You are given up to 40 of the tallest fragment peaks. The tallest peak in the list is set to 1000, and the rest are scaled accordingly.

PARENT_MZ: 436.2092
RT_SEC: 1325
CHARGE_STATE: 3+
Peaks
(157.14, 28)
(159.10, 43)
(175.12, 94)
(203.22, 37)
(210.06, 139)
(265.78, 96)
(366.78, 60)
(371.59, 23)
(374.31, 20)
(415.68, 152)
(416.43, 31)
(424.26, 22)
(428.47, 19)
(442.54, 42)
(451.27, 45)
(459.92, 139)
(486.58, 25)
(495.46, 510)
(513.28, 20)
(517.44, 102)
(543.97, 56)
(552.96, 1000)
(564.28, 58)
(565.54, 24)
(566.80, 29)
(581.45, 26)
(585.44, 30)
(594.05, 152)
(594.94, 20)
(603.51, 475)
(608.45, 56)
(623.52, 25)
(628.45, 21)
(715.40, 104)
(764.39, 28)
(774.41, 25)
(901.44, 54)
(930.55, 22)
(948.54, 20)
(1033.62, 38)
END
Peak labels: y1 = 175.12; y3 = 374.31; y4++ = 265.78; y6++ = 366.78; y7++ = 459.92; y8++ = 495.46; y9++ = 552.96; y10++ = 603.51; b2 = 203.22; b10++ = 566.80; y1-H2O = 157.14; y5-H2O+++ = 210.06; y6-NH3 = 715.40; y7-NH3 = 901.44; W immonium = 159.10
Candidate: TTDAWSDRQAR - 99%
Modified residues: none
Formula: C53H83N19O20
Residues whose order the peaks leave open: S6-D7, Q9-A10

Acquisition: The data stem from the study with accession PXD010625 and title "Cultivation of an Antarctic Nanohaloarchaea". Sample details: run type: fraction series; organism: Candidatus Nanohaloarchaeum antarcticus with Halorubrum lacusprofundi (enrichment co-culture); material: cells (whole cell protein extract); extract: SDS-PAGE gel slice, in-gel trypsin digest; fraction: gel slice 175-315 kDa. The digest was prepared with trypsin. The mass spectrometer used for acquisition was Orbitrap Fusion Lumos. Fragment m/z values are accurate only to about 0.5.